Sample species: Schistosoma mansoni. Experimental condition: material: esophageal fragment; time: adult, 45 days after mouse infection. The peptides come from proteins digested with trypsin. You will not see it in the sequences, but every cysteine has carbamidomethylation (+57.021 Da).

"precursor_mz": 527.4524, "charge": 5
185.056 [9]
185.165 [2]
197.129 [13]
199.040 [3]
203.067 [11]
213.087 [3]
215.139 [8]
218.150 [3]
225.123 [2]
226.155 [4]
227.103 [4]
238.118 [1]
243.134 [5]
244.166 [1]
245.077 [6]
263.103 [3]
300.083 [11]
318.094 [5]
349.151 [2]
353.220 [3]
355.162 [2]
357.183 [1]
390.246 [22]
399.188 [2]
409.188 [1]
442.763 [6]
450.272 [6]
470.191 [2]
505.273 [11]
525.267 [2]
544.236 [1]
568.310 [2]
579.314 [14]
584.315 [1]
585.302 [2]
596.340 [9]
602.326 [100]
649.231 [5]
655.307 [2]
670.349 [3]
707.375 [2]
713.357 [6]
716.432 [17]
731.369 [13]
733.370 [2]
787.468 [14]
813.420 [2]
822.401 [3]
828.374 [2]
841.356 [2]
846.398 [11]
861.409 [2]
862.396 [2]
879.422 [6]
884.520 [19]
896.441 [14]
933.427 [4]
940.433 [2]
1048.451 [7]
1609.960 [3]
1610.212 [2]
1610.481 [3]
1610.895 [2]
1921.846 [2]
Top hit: EIKPEQDGKLENGFDSDEPDSKR
Match confidence: 90%
Molecular formula: C110H173N31O44; Monoisotopic mass: 2632.2253 Da; Precursor error: +0.1 ppm; Bond coverage: 8 of 22; Taxon: Schistosoma mansoni; Neutral mass: 2632.226 Da; Order not shown by the fragments: E1-I2, K3-F14, S21-R23
Assignments: 390.246 (y3); 505.273 (y4); 602.326 (y5); 731.369 (y6); 846.398 (y7); 933.427 (y8); 1048.451 (y9); 243.134 (b2); 584.315 (y5-H2O); 585.302 (y5-NH3); 713.357 (y6-H2O); 357.183 (y6-H2O²⁺); 225.123 (b2-H2O); 353.220 (b3-H2O); 450.272 (b4-H2O); 579.314 (b5-H2O); 707.375 (b6-H2O); 822.401 (b7-H2O); 879.422 (b8-H2O); 215.139 (a2); 185.056 (internal DS-H2O); 203.067 (internal DS); 213.087 (internal PD); 226.155 (internal KP); 227.103 (internal PE); 245.077 (internal DE); 263.103 (internal FD); 300.083 (internal DSD-H2O); 318.094 (internal DSD); 355.162 (internal PEQ); 470.191 (internal PEQD); 655.307 (internal PEQDGK)